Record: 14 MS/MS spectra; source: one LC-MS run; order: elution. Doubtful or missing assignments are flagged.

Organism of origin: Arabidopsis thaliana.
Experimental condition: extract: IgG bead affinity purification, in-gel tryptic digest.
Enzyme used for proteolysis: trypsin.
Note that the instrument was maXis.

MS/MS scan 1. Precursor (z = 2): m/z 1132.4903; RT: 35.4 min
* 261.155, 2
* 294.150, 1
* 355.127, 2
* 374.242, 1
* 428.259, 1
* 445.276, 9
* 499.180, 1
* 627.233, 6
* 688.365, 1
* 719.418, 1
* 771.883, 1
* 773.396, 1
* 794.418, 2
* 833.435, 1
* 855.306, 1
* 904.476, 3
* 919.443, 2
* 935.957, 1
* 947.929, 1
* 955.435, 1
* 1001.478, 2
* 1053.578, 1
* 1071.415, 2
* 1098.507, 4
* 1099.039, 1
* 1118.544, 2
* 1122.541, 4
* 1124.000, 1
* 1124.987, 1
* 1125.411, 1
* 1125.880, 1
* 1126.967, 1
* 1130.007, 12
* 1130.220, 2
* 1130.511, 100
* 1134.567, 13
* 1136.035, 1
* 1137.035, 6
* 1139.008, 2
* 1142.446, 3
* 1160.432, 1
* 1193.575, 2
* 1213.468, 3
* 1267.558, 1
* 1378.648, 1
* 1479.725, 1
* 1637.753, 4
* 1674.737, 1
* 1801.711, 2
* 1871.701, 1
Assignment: EN[Ammonia-loss]GASNASDQNAAM[Oxidation]ADSSVALNK
Chance of being right: 35%
Alternative assignments: n/a
Labelled peaks: 261.155 = y2 +NK | 374.242 = y3 +L | 445.276 = y4 +A | 833.435 = y8 | 904.476 = y9 +A | 1122.541 = y11 +AM[Oxidation] | 1193.575 = y12 +A | 1637.753 = y16 | 955.435 = y19++ +SNA | 355.127 = b4 | 627.233 = b7 +SNA | 1071.415 = b11 | 1142.446 = b12 +A | 1213.468 = b13 +A | 428.259 = y4-NH3 | 1125.411 = b12-NH3 | 1801.711 = b19-H2O

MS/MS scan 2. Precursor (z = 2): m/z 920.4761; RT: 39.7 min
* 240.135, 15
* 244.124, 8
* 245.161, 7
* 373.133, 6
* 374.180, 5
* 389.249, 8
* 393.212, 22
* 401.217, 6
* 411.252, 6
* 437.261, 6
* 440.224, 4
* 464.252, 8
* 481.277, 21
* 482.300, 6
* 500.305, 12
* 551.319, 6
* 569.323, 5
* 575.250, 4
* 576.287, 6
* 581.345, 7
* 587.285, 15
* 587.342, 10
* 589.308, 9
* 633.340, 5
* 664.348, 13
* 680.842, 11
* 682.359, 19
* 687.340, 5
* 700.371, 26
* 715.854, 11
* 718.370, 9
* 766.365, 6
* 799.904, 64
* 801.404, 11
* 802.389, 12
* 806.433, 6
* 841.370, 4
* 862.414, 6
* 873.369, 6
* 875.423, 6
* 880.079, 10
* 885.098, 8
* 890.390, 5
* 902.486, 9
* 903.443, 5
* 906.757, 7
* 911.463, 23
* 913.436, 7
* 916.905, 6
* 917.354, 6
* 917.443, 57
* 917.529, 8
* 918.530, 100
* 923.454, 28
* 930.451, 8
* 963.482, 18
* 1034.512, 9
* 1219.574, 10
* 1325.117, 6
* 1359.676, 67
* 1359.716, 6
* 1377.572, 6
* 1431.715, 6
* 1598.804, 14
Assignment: QLPAAPEVATSNAALSN[Deamidated]GK
Chance of being right: 45%
Alternative assignments: QLPAAPEVATSN[Deamidated]AALSNGK (35%)
Labelled peaks (first sequence): 963.482 = y10 | 1034.512 = y11 +A | 1359.676 = y14 +PEV | 715.854 = y15++ +A | 1598.804 = y17 +PA | 799.904 = y17++ | 481.277 = b5 | 806.433 = b8 +PEV | 393.212 = b4-NH3 | 464.252 = b5-NH3 | 911.463 = precursor-H2O++ | 240.135 = PAA internal

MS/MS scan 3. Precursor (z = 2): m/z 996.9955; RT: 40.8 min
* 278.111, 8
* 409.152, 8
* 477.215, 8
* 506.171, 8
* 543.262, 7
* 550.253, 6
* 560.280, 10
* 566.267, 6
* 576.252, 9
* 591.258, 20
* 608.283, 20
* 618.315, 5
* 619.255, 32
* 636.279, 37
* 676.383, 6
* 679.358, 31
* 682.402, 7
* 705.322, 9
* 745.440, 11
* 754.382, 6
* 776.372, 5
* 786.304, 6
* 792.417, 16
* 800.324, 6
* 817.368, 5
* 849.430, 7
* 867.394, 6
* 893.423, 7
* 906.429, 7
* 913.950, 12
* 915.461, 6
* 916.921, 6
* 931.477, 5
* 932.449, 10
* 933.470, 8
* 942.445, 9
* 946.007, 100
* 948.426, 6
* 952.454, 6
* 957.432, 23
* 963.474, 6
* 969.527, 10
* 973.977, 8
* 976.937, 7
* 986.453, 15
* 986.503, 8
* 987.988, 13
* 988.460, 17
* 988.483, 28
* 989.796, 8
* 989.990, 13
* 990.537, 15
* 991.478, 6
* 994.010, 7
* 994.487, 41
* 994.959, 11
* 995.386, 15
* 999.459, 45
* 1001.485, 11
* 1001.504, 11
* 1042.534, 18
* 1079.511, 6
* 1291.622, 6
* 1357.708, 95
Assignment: YNMGGIPTNYHGEVVTIK
Chance of being right: 80%
Alternative assignments: n/a
Labelled peaks: 745.440 = y7 | 1357.708 = y12 | 679.358 = y12++ | 915.461 = y17++ | 278.111 = b2 +YN | 409.152 = b3 +M | 636.279 = b6 +GGI | 948.426 = b9 +PTN | 867.394 = b16++ | 849.430 = y16-H2O++ | 506.171 = b5-NH3 | 619.255 = b6-NH3 | 608.283 = a6 | 987.988 = precursor-H2O++ | 988.483 = precursor-NH3++

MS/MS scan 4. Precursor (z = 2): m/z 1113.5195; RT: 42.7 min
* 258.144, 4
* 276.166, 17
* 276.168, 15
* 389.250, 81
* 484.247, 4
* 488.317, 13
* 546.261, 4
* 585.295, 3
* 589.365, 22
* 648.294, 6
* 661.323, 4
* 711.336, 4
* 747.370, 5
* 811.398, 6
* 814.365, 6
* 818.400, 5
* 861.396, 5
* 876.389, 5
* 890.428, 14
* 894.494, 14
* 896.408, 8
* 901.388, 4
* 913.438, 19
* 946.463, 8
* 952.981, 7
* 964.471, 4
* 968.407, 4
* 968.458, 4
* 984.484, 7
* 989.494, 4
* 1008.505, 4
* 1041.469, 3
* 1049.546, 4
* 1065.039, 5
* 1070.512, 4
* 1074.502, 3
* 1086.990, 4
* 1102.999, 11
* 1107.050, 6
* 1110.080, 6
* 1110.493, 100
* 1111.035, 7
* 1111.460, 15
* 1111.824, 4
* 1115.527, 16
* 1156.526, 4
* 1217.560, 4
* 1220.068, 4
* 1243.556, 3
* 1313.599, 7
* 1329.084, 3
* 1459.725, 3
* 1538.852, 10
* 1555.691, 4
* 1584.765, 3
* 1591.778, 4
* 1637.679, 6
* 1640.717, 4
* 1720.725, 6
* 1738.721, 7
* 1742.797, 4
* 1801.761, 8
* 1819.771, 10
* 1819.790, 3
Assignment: QVANATNDVAGDGTTC[Trioxidation]ATVLTR
Chance of being right: 85%
Alternative assignments: n/a
Labelled peaks: 276.166 = y2 +TR | 389.250 = y3 +L | 488.317 = y4 +V | 589.365 = y5 +T | 811.398 = y7 +C[Trioxidation]A | 1070.512 = y10 +GTT | 1313.599 = y13 +AGD | 1742.797 = y17 | 484.247 = b5 | 585.295 = b6 +T | 814.365 = b8 +ND | 913.438 = b9 +V | 984.484 = b10 +A | 1156.526 = b12 +GD | 1637.679 = b17 | 1738.721 = b18 +T | 648.294 = y13-H2O++ | 896.408 = b9-NH3 | 1720.725 = b18-H2O | 1819.771 = b19-H2O

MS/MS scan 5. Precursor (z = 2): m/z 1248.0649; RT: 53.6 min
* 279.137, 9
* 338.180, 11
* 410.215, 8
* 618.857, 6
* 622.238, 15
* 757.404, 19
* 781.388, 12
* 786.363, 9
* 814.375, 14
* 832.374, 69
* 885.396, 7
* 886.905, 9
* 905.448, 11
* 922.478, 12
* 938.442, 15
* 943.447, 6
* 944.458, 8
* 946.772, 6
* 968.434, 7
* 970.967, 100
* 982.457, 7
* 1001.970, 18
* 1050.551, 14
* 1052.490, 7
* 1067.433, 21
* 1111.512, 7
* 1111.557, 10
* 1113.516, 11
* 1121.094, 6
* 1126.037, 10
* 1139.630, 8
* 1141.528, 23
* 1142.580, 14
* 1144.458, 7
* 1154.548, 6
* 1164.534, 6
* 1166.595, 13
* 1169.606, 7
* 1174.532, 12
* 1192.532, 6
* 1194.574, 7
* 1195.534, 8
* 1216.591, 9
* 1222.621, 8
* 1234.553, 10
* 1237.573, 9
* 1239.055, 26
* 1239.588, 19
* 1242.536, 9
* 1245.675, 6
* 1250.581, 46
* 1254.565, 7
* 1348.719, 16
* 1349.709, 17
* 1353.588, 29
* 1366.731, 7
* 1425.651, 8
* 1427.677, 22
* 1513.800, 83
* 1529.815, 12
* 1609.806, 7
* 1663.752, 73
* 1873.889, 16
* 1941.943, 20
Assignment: ETFDEPIPNVN[Deamidated]EGEENASIAYR
Chance of being right: 60%
Alternative assignments: n/a
Labelled peaks: 338.180 = y2 +YR | 1052.490 = y9 | 1353.588 = y12 +N[Deamidated]EG | 1663.752 = y15 +PNV | 1873.889 = y17 +PI | 1001.970 = y18++ +E | 622.238 = b5 | 832.374 = b7 +PI | 905.448 = y8-H2O | 1174.532 = y21-H2O++ | 1239.055 = precursor-H2O++

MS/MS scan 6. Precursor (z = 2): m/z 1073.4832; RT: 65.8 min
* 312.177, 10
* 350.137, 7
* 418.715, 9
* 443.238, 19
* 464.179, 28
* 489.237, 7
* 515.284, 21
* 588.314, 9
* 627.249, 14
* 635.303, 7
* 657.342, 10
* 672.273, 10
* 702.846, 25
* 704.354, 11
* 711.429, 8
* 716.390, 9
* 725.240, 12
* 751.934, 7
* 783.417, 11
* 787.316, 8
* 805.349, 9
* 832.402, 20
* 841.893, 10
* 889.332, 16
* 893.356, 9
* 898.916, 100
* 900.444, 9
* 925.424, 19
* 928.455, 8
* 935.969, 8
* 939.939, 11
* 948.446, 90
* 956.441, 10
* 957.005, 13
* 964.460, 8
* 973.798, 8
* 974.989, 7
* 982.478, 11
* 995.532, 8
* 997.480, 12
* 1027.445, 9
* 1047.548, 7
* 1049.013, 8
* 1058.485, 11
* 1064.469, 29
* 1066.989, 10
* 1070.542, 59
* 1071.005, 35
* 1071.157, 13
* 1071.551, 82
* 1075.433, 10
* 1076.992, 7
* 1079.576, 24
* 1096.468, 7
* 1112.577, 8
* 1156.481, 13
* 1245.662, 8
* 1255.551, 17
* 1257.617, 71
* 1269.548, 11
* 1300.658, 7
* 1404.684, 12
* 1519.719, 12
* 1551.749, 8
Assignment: C[Trioxidation]VVNYDFPNTLEDYIHR
Chance of being right: 85%
Alternative assignments: n/a
Labelled peaks: 312.177 = y2 +HR | 1257.617 = y10 | 1404.684 = y11 +F | 702.846 = y11++ | 1519.719 = y12 +D | 841.893 = y13++ +Y | 898.916 = y14++ +N | 948.446 = y15++ +V | 350.137 = b3 +C[Trioxidation]VV | 464.179 = b4 +N | 627.249 = b5 +Y | 889.332 = b7 +DF | 928.455 = y7-NH3 | 939.939 = y15-NH3++ | 725.240 = b6-NH3 | 1064.469 = precursor-H2O++

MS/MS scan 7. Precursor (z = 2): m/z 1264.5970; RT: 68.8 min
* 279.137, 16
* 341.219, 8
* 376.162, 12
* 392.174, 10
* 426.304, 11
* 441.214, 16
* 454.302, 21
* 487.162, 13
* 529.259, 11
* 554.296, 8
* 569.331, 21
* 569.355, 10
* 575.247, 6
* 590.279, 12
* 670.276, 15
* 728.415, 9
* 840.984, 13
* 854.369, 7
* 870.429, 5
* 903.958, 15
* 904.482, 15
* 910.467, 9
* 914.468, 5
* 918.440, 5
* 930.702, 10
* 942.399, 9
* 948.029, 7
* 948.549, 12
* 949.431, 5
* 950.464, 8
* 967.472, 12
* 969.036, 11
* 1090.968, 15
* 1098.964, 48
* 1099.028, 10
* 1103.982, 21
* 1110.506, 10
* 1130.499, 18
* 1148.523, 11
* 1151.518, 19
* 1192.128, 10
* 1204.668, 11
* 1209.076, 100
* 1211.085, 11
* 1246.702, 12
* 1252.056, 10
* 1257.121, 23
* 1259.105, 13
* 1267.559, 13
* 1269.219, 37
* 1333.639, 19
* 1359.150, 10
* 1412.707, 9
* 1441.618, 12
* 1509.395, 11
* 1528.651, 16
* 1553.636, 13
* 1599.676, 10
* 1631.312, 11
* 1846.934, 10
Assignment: LLNIN[Deamidated]GNFISEEGIDEVNDM[Oxidation]FK
Chance of being right: 80%
Alternative assignments: n/a
Labelled peaks: 441.214 = y3 +M[Oxidation]FK | 1441.618 = y12 | 1528.651 = y13 +S | 1151.518 = y20++ | 341.219 = b3 +LLN | 454.302 = b4 +I | 569.331 = b5 +N[Deamidated] | 949.431 = y8-CH4SO | 870.429 = b8-NH3

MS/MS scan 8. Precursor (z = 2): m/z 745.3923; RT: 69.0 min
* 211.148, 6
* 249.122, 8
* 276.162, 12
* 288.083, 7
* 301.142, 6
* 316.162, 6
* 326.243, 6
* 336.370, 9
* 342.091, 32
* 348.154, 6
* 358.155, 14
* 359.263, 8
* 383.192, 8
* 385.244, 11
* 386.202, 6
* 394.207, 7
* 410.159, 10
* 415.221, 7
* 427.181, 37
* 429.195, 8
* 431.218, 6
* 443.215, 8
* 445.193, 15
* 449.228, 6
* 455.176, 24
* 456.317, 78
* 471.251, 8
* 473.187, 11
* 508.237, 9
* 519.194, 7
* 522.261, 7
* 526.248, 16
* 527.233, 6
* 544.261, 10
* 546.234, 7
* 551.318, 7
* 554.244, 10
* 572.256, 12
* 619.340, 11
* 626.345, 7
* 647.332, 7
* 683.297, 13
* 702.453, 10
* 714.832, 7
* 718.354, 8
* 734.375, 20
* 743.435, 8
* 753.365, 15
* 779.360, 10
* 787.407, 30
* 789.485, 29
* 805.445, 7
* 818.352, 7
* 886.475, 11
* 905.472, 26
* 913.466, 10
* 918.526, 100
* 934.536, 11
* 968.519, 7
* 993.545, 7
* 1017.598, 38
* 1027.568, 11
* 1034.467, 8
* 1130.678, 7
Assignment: EN[Deamidated]DLVESFVPLVK
Chance of being right: 95%
Alternative assignments: n/a
Labelled peaks: 359.263 = y3 +LVK | 456.317 = y4 +P | 702.453 = y6 +FV | 789.485 = y7 +S | 918.526 = y8 +E | 1017.598 = y9 +V | 1130.678 = y10 +L | 473.187 = b4 | 572.256 = b5 +V | 1034.467 = b9 | 342.091 = b3-H2O | 455.176 = b4-H2O | 554.244 = b5-H2O | 445.193 = a4 | 544.261 = a5 | 443.215 = N[Deamidated]DLV internal

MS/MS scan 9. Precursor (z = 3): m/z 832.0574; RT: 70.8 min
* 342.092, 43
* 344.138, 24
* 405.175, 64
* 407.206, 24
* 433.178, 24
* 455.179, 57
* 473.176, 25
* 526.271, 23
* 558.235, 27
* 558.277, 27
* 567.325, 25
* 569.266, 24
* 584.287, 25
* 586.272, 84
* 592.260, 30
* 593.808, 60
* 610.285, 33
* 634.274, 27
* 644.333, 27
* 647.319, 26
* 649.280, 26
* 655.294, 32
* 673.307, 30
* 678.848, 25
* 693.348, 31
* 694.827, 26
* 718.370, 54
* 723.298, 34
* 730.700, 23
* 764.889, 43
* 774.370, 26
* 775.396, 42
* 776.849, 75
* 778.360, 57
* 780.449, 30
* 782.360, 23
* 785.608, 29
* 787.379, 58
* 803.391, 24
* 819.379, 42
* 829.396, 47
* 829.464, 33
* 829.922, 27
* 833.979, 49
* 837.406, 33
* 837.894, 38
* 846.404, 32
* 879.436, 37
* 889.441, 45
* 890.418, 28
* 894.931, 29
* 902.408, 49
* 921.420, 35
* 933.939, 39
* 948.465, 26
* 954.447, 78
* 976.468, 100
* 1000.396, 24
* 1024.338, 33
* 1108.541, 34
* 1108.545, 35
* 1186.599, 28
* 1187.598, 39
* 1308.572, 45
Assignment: EDDLLSFTN[Deamidated]GNTPLSNGSLIDDR
Chance of being right: 65%
Alternative assignments: EDDLLSFTNGN[Deamidated]TPLSNGSLIDDR (30%)
Labelled peaks (first sequence): 405.175 = y3 +DDR | 718.370 = y6 +SLI | 775.396 = y7 +G | 889.441 = y8 +N | 976.468 = y9 +S | 1186.599 = y11 +PL | 593.808 = y11++ | 644.333 = y12++ +T | 787.379 = y15++ +N[Deamidated]GN | 837.894 = y16++ +T | 586.272 = b5 | 673.307 = b6 +S | 921.420 = b8 +FT | 1308.572 = b12 | 778.360 = y15-H2O++ | 829.396 = y16-NH3++ | 342.092 = b3-H2O | 455.179 = b4-H2O | 655.294 = b6-H2O | 558.277 = a5 | 1187.598 = y11 isotope

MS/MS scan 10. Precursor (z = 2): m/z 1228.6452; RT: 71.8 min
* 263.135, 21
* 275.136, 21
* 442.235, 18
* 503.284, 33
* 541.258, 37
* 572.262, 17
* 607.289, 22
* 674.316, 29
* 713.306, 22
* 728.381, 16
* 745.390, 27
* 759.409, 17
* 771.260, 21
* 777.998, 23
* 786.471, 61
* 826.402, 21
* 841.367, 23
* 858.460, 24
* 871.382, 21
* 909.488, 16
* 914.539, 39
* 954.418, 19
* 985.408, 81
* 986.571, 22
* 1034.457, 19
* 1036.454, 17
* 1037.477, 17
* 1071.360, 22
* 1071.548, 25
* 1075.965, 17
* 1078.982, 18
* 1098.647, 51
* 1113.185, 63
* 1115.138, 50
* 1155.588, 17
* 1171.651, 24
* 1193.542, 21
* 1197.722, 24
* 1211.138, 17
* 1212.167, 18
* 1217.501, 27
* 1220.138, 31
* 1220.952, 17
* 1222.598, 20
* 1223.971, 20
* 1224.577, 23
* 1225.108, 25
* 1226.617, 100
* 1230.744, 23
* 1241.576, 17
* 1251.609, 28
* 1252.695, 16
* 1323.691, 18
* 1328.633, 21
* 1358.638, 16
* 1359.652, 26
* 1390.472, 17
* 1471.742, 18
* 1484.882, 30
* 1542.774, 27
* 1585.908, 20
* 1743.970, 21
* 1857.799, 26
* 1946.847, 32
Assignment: [Delta:H(2)C(2)]-TNDLAGDGTTTSVVLAQGLIAEGVK
Chance of being right: 40%
Alternative assignments: n/a
Labelled peaks: 503.284 = y5 | 786.471 = y8 +GLI | 914.539 = y9 +Q | 1098.647 = y11 +LA | 1197.722 = y12 +V | 1484.882 = y15 +TSV | 1585.908 = y16 +T | 1743.970 = y18 +GT | 541.258 = b5 | 713.306 = b7 +GD | 871.382 = b9 +GT | 1358.638 = b14 | 1471.742 = b15 +L | 1542.774 = b16 +A | 954.418 = b10-H2O | 1241.576 = b13-H2O | 1220.138 = precursor-NH3++ | 1359.652 = b14 isotope

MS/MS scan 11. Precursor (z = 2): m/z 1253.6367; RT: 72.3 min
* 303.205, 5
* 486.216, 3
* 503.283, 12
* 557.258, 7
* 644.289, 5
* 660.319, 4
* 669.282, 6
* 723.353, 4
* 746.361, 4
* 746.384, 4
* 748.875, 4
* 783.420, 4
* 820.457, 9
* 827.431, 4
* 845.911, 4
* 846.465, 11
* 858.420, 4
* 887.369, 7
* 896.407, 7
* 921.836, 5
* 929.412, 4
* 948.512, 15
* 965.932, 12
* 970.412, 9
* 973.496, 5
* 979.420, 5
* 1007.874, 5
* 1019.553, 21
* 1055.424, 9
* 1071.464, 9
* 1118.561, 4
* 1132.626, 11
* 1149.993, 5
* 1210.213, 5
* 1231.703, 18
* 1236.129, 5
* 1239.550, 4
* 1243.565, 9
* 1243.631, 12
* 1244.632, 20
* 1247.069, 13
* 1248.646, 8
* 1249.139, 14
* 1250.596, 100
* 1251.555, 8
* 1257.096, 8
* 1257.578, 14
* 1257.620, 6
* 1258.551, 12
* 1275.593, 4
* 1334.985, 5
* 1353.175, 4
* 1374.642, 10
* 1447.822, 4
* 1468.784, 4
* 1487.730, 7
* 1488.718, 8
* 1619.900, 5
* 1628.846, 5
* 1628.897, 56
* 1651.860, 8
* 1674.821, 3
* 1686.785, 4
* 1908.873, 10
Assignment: [Acetyl]-TNDLAGDGTTTSVVLAQGFIAEGVK
Chance of being right: 35%
Alternative assignments: n/a
Labelled peaks: 303.205 = y3 +GVK | 503.283 = y5 +AE | 820.457 = y8 +GFI | 948.512 = y9 +Q | 1019.553 = y10 +A | 1132.626 = y11 +L | 1231.703 = y12 +V | 1619.900 = y16 | 486.216 = b4 | 557.258 = b5 +A | 887.369 = b9 | 1275.593 = b13 | 1374.642 = b14 +V | 1487.730 = b15 +L | 1686.785 = b17 +AQ | 970.412 = b10-H2O | 1071.464 = b11-H2O | 1257.578 = b13-H2O | 1258.551 = b13-NH3 | 1244.632 = precursor-H2O++

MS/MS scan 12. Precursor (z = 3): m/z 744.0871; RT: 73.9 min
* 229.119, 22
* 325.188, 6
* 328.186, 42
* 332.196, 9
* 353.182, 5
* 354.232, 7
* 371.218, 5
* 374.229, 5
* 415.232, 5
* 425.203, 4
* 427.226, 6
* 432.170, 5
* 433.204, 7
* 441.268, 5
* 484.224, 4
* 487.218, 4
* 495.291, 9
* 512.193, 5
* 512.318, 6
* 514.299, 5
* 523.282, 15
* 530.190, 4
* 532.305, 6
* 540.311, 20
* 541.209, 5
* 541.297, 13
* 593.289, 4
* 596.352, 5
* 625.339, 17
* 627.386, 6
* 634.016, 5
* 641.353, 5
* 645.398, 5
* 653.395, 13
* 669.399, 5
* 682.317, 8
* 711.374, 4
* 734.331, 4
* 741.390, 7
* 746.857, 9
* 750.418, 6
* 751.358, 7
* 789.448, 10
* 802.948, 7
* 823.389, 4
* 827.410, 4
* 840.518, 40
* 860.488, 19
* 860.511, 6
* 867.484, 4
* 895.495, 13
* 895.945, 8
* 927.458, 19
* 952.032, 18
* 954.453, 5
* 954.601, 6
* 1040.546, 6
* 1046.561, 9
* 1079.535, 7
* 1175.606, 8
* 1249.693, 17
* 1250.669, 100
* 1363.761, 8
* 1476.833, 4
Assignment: DLVLGQGALIPLLSQLN[Deamidated]EHAK
Chance of being right: 55%
Alternative assignments: DLVLGQGALIPLLSQ[Deamidated]LNEHAK (35%)
Labelled peaks (first sequence): 927.458 = y8 | 1040.546 = y9 +L | 1250.669 = y11 +PL | 1363.761 = y12 +I | 1476.833 = y13 +L | 802.948 = y15++ +GA | 895.495 = y17++ +GQ | 952.032 = y18++ +L | 229.119 = b2 +DL | 328.186 = b3 +V | 441.268 = b4 +L | 867.484 = b9 | 823.389 = y7-NH3

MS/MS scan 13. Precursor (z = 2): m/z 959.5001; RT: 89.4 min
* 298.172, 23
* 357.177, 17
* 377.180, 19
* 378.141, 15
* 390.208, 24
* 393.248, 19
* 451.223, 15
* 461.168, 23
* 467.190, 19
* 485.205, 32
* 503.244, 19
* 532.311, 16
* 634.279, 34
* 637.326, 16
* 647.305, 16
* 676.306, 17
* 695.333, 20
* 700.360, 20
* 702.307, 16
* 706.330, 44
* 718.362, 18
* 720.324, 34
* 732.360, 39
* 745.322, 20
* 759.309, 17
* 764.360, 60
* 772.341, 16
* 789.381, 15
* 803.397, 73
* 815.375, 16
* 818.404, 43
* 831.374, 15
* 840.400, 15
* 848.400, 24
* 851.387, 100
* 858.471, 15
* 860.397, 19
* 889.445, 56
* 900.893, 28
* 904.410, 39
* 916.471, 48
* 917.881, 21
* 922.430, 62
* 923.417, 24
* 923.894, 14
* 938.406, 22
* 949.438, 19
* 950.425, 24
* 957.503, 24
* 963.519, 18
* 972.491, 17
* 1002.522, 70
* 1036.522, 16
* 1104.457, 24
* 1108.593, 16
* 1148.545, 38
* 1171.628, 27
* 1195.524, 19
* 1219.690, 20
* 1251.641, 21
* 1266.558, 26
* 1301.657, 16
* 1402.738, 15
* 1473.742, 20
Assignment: [Delta:H(2)C(2)]-ATVFATDAILAALMC[Carbamidomethyl]APR
Chance of being right: 90%
Alternative assignments: n/a
Labelled peaks: 503.244 = y4 | 634.279 = y5 +M | 818.404 = y7 +AL | 889.445 = y8 +A | 1002.522 = y9 +L | 1301.657 = y12 +DAI | 1402.738 = y13 +T | 1473.742 = y14 +A | 298.172 = b3 +[Delta:H(2)C(2)]-ATV | 732.360 = b7 | 803.397 = b8 +A | 916.471 = b9 +I | 1171.628 = b12 +LAA

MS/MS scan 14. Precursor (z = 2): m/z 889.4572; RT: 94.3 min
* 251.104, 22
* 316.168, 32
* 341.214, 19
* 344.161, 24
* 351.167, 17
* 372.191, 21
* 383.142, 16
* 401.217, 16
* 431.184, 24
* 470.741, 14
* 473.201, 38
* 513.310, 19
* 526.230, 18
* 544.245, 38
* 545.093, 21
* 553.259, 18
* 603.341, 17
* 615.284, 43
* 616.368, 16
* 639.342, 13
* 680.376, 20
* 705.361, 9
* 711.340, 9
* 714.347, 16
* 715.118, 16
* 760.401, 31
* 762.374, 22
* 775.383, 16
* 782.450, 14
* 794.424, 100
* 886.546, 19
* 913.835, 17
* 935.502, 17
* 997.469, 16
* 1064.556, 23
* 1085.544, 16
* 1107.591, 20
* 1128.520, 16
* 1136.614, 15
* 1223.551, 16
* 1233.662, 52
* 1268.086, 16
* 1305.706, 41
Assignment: [Delta:H(2)C(2)]-M[Oxidation]GLEAAVEATLEFLNK
Chance of being right: 40%
Alternative assignments: n/a
Labelled peaks: 935.502 = y8 | 1064.556 = y9 +E | 1305.706 = y12 +AAV | 344.161 = b3 +[Delta:H(2)C(2)]-M[Oxidation]GL | 473.201 = b4 +E | 544.245 = b5 +A | 615.284 = b6 +A | 714.347 = b7 +V | 794.424 = y15-NH3++ | 526.230 = b5-H2O | 997.469 = b10-H2O | 316.168 = a3